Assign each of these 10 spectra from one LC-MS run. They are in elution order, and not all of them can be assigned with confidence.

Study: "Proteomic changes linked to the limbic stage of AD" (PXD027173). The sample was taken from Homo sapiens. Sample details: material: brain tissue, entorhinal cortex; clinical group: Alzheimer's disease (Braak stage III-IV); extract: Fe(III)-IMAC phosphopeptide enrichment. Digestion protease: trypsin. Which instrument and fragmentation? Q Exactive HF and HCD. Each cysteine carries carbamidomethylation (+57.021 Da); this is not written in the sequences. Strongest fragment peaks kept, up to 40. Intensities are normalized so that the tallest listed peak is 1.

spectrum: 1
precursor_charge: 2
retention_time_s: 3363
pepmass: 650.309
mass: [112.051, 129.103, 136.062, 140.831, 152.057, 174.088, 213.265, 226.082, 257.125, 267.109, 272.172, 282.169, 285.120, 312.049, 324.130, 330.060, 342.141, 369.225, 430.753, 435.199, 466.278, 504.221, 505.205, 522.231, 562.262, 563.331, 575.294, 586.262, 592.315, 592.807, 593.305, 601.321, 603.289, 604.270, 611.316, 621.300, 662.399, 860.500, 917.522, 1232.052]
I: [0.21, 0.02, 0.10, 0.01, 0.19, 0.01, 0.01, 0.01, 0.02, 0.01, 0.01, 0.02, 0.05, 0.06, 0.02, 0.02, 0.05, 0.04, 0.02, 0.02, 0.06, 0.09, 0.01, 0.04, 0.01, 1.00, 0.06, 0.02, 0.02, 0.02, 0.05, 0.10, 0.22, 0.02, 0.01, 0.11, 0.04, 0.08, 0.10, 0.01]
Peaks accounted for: y5 at 563.331; y9 at 917.522; parent-H3PO4 2+ at 601.321; y8 at 860.500; y4 at 466.278; b4-H3PO4 at 342.141; b3-H3PO4 at 285.120; y6 at 662.399; y3 at 369.225; y8 2+ at 430.753; y2 at 272.172
Leading candidate: SS(+79.97)QGPTVPPPPR
Confidence: 50%
Runners-up: S(+79.97)SQGPTVPPPPR [50%]
Positional isomers that this scan does not fully resolve.

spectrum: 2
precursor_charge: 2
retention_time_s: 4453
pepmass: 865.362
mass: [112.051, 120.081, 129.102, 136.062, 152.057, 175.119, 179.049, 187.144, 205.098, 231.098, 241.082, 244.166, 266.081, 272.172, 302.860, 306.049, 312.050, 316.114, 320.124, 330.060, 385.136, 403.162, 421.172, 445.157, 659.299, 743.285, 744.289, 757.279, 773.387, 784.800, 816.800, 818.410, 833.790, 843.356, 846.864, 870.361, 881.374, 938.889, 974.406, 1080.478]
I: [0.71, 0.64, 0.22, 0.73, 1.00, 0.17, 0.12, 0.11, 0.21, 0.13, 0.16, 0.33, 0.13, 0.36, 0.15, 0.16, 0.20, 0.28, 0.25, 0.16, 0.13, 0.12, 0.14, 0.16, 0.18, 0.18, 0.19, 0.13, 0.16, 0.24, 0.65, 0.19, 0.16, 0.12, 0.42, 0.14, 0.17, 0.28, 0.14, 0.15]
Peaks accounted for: y2 at 244.166; b3 at 316.114; y1-H2O at 129.102; y7-H3PO4 at 659.299; b7-H2O at 743.285; b4 at 445.157; b2-H2O at 241.082; y8 at 870.361; a2 at 231.098; y7 at 757.279
Leading candidate: (+42.01)-SEGESQTVLSSGS(+79.97)DPK
Confidence: 35%
Runners-up: (+42.01)-SEGESQTVLS(+79.97)SGSDPK [30%]; (+42.01)-SEGESQTVLSS(+79.97)GSDPK [25%]
Positional isomers that this scan does not fully resolve.

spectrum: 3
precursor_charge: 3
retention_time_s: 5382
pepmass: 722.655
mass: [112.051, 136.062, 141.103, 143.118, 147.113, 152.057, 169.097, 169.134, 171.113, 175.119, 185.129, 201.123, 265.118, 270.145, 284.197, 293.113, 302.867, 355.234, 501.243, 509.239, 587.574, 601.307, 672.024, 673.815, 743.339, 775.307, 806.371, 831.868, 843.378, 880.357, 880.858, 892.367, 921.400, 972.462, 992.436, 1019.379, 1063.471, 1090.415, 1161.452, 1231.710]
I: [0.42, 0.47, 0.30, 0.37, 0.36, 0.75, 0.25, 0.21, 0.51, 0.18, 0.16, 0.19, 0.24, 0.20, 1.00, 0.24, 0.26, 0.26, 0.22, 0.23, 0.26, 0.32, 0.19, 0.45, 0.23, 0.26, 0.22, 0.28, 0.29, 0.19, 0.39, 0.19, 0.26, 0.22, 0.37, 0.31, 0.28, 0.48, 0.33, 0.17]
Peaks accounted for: y1 at 147.113; a2 at 141.103; y15-H3PO4 2+ at 843.378; b2 at 169.097; y13-H3PO4 2+ at 743.339; y8 at 972.462; b3 at 270.145; y15 2+ at 892.367
Leading candidate: APTLAELDS(+79.97)SESEEETLHK
Confidence: 40%
Runners-up: APTLAELDSS(+79.97)ESEEETLHK [40%]; APTLAELDSSESEEET(+79.97)LHK [5%]; something unlisted [15%]
Positional isomers that this scan does not fully resolve.

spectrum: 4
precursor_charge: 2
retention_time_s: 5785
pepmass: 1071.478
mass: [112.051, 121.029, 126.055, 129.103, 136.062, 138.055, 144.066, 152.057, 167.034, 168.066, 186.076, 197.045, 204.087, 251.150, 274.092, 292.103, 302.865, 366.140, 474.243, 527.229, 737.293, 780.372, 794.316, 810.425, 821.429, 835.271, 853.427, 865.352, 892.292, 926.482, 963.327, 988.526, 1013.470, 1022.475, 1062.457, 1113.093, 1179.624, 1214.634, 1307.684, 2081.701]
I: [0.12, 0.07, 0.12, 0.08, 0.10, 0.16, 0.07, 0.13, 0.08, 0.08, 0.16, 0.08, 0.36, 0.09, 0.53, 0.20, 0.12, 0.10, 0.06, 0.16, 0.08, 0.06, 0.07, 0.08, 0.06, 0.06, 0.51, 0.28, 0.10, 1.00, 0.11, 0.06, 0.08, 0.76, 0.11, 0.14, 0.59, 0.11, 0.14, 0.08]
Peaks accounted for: y12 at 926.482; y15 at 1179.624; y21 2+ at 853.427; b10-H3PO4 at 865.352; internal-PPGM(+15.99)GA at 527.229; y17 at 1307.684; b10 at 963.327; b9 at 892.292; b8-H3PO4 at 737.293; b9-H3PO4 at 794.316; y21-CH4SO 2+ at 821.429; y6 at 474.243; b8 at 835.271
Leading candidate: (-17.03)-QSGT(+79.97)PPGM(+15.99)GAPGVPGAAGVGGAGGR
Confidence: 70%
Runners-up: (-17.03)-QS(+79.97)GTPPGM(+15.99)GAPGVPGAAGVGGAGGR [20%]
Positional isomers that this scan does not fully resolve.

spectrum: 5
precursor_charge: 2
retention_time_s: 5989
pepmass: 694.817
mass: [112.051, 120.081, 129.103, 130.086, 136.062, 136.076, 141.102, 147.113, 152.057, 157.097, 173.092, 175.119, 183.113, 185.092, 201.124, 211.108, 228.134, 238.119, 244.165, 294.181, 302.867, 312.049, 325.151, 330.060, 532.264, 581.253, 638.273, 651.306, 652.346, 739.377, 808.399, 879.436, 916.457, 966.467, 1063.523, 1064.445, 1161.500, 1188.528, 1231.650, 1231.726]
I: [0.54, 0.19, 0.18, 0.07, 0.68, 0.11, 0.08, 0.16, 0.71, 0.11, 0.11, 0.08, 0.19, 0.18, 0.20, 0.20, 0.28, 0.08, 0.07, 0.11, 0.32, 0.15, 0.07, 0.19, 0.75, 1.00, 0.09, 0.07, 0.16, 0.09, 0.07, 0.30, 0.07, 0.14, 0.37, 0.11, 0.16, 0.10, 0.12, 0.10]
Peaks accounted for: y10 2+ at 581.253; y10-H3PO4 2+ at 532.264; y10-H3PO4 at 1063.523; y8-H3PO4 at 879.436; b2 at 228.134; b2-NH3 at 211.108; Imm-F at 120.081; y1-H2O at 129.103; internal-PS at 185.092; y1 at 147.113; y5 at 652.346; y10 at 1161.500; y9-H3PO4 at 966.467; y2 at 294.181; internal-PS-CO at 157.097; y9 at 1064.445; y6 at 739.377; y11 2+ at 638.273; y1-NH3 at 130.086; y7-H3PO4 at 808.399
Leading candidate: LNPSAS(+79.97)SPNFFK
Confidence: 85%
Runners-up: LNPSASS(+79.97)PNFFK [10%]
Positional isomers that this scan does not fully resolve.

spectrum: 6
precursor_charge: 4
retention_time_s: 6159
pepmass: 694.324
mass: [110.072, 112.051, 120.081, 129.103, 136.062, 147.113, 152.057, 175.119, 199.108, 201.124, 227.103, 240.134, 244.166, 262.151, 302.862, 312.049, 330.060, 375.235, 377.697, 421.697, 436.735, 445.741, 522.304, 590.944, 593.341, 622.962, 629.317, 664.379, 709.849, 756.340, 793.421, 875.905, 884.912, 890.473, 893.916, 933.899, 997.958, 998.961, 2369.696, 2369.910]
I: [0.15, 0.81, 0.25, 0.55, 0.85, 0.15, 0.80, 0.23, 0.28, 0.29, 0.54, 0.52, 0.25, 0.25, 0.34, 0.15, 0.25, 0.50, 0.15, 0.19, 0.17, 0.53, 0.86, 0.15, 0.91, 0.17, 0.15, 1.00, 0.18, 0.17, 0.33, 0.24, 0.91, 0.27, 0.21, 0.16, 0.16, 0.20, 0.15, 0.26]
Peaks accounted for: y6 at 664.379; y5 at 593.341; y4 at 522.304; internal-PE at 227.103; y8 2+ at 445.741; b2-H2O at 240.134; y3 at 375.235; y7 at 793.421; internal-LS at 201.124; internal-PE-CO at 199.108; y8 at 890.473; Imm-F at 120.081; y2 at 262.151; y1 at 175.119; b17-H3PO4 2+ at 893.916; b13 2+ at 709.849; y8-H2O 2+ at 436.735; b17-H2O 2+ at 933.899; Imm-H at 110.072
Leading candidate: EKPELSEPSHLNGPS(+79.97)SDPEAAFLSR
Confidence: 40%
Runners-up: EKPELSEPSHLNGPSS(+79.97)DPEAAFLSR [25%]; EKPELS(+79.97)EPSHLNGPSSDPEAAFLSR [15%]; EKPELSEPS(+79.97)HLNGPSSDPEAAFLSR [5%]
Positional isomers that this scan does not fully resolve.

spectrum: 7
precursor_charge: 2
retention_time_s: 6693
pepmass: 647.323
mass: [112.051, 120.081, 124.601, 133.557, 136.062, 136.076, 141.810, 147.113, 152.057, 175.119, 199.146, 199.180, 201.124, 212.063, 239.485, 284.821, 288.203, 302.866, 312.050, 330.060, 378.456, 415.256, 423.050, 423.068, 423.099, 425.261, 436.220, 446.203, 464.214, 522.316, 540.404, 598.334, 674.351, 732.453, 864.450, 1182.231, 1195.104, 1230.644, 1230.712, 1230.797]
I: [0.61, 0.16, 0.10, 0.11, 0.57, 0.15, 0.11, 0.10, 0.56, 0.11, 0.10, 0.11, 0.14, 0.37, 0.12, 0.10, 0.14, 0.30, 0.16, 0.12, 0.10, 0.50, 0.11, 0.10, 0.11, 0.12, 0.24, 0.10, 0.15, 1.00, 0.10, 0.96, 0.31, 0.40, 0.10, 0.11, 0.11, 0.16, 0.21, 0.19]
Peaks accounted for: y4 at 522.316; parent-H3PO4 2+ at 598.334; y7 2+ at 415.256; y6 at 732.453; b7-H3PO4 at 674.351; b5-H3PO4 at 464.214; y2 at 288.203; y3 at 425.261; y1 at 175.119
Leading candidate: (-17.03)-QSVS(+79.97)PPIPHLR
Confidence: 90%
Runners-up: (-17.03)-QS(+79.97)VSPPIPHLR [5%]
Positional isomers that this scan does not fully resolve.

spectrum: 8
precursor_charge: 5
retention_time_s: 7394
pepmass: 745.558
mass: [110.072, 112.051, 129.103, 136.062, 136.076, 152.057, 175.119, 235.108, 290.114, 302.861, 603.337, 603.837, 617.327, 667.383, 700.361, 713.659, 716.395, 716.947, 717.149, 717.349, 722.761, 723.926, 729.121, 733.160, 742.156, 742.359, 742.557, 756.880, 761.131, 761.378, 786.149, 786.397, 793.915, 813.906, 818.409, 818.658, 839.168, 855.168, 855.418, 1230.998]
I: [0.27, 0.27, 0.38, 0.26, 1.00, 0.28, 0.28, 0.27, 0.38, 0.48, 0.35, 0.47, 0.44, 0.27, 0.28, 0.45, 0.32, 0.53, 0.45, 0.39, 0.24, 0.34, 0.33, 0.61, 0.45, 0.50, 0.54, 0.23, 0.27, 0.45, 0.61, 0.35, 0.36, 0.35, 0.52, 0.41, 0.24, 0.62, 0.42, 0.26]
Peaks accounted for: Imm-Y at 136.076; parent-NH3 5+ 2nd isotope at 742.557; parent-NH3 5+ isotope at 742.359; y11 2+ isotope at 603.837; parent-NH3 5+ at 742.156; y5 at 617.327; b3-H3PO4 at 290.114; y11 2+ at 603.337; y13 2+ at 723.926; y6 at 716.395; y1 at 175.119; Imm-H at 110.072; y12 2+ at 667.383
Leading candidate: GS(+79.97)YM(+15.99)EVEDNRSQVETDDLILKPGVVHVIDVDR
Confidence: 30%
Runners-up: GSYM(+15.99)EVEDNRS(+79.97)QVETDDLILKPGVVHVIDVDR [15%]; GSYM(+15.99)EVEDNRSQVET(+79.97)DDLILKPGVVHVIDVDR [10%]; something unlisted [45%]
Positional isomers that this scan does not fully resolve.

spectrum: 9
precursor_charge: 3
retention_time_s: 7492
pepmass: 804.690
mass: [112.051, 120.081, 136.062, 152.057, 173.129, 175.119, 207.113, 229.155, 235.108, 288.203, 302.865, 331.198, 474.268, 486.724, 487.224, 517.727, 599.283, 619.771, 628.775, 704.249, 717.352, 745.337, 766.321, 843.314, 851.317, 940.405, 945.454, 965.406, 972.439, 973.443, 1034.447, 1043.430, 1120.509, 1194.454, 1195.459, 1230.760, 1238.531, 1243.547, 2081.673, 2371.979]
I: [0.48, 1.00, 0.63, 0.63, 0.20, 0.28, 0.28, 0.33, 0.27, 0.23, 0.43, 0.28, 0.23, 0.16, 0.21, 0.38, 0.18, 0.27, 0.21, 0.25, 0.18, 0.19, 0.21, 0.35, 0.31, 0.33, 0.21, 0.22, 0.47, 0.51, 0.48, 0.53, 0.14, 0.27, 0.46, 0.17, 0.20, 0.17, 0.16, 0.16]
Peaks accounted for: y9 at 1043.430; y7 at 843.314; b8 at 940.405; y3 at 331.198; y9-H3PO4 at 945.454; b11-H2O at 1238.531; y7-H3PO4 at 745.337; b5 at 599.283; y11 at 1243.547
Leading candidate: WPEVSPEDTQSLSLSEES(+79.97)PSK
Confidence: 80%
Runners-up: WPEVSPEDTQSLSLS(+79.97)EESPSK [10%]
Positional isomers that this scan does not fully resolve.

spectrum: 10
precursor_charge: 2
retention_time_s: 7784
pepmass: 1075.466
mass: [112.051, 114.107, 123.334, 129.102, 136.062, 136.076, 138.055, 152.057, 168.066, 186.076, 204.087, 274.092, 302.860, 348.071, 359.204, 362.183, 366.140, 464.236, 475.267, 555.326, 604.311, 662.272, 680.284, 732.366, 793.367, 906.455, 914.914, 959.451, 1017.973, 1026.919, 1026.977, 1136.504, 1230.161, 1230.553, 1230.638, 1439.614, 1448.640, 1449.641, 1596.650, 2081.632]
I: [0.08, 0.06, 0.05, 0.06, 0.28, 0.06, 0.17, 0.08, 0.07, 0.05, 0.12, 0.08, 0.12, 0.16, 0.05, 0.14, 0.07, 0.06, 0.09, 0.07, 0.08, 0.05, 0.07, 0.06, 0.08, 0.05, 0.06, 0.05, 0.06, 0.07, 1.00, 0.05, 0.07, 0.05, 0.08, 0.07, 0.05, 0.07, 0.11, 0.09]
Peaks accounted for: b3 at 362.183; b4 at 475.267; b5 at 604.311; b13-NH3 at 1439.614; y14-H3PO4 isotope at 1449.641; y4 at 464.236; y1-H2O at 129.102; b7 at 732.366; y14-H3PO4 at 1448.640
Leading candidate: (-17.03)-QLHLEGASLELS(+79.97)DDDTESK
Confidence: 50%
Runners-up: (-17.03)-QLHLEGAS(+79.97)LELSDDDTESK [35%]; something unlisted [15%]
Positional isomers that this scan does not fully resolve.